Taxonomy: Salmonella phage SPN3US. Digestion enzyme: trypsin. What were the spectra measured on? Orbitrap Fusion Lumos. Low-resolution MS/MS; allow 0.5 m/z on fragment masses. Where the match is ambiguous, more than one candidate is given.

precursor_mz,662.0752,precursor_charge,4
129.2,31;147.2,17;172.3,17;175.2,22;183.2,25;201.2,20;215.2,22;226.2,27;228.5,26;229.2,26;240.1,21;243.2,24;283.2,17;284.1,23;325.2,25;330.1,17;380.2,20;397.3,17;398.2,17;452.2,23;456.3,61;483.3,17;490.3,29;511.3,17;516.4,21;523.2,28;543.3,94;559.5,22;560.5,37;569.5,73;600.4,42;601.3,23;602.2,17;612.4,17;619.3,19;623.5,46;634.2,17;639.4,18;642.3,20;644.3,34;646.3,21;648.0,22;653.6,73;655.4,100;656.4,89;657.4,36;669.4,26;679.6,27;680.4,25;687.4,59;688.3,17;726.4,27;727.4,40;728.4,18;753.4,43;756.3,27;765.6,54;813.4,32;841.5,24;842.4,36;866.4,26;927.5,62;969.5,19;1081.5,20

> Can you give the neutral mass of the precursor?
2644.272 Da. Working: subtract the proton mass 1.00728 from the m/z, then multiply by 4.

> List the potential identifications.
KPQFVSPGQM[Oxidation]GNIVDKFHEGGNDK
Certainty: confident
Alternatives: none

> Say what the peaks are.
129.2 is y1-18, 147.2 is y1, 226.2 is b2, 452.2 is y8(2+), 483.3 is b4-18, 490.3 is y5, 516.4 is y9(2+), 600.4 is b5, 619.3 is y6, 623.5 is y11(2+), 644.3 is b12(2+), 669.4 is b6-18, 687.4 is b6, 688.3 is b6 13C, 756.3 is y7, 765.6 is y14(2+), 841.5 is b8, 969.5 is b9

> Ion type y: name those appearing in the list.
y1, y5, y6, y7, y8, y9, y11 and y14.

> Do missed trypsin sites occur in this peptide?
1, after K16.